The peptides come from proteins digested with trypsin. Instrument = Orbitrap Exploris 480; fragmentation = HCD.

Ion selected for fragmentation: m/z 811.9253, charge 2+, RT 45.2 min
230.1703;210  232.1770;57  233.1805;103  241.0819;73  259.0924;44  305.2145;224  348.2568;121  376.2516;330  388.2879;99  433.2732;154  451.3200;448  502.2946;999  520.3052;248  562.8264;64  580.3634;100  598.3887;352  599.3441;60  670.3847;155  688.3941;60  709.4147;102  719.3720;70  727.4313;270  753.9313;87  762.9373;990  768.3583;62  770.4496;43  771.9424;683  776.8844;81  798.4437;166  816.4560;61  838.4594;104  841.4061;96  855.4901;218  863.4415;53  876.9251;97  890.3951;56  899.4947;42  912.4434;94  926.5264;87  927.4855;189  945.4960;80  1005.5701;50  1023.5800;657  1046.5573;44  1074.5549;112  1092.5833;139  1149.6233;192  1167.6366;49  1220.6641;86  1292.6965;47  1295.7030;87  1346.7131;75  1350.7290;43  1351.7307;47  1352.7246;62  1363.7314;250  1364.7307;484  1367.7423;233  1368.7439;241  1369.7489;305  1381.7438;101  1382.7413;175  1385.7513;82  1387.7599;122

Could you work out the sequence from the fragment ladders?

The neutral mass is 1621.836 Da for the 2+ precursor at m/z 811.9253.

y ladder as read from the C-terminus, with water plus a proton (19.018) as the base:
y1 451.3200: +432.3022 = K(+304.21)
y2 598.3887: +147.0687 = F
y3 727.4313: +129.0426 = E
y4 855.4901: +128.0588 = Q
y5 926.5264: +71.0363 = A
y6 1023.5800: +97.0536 = P
Delta (MH+ - last y): 599.26 = a gap (residues unknown)

b ions: N-terminus first, starting mass one proton (1.007):
b1 376.2516: +375.2443 = A with the terminal +304.21
b2 433.2732: +57.0216 = G
b? 768.3583: +335.0851 = a gap (residues unknown)

From b 433.2732, y 1023.5800 and the neutral mass: 167.00 = S(+79.97)

Spectrum assigned to (+304.21)-AGS(+79.97)PAQEFK(+304.21) (calc. 1621.836 Da).

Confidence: 99%
Fragment annotation: 305.21 is tag ion; 348.26 is a1; 376.25 is b1; 433.27 is b2; 451.32 is y1; 502.29 is b3-H3PO4; 598.39 is y2; 599.34 is b4-H3PO4; 670.38 is b5-H3PO4; 709.41 is y3-H2O; 727.43 is y3; 762.94 is precursor-H3PO4²⁺; 768.36 is b5; 798.44 is b6-H3PO4; 838.46 is y4-NH3; 855.49 is y4; 926.53 is y5; 927.49 is b7-H3PO4; 1005.57 is y6-H2O; 1023.58 is y6; 1074.55 is b8-H3PO4; 1149.62 is y8-H3PO4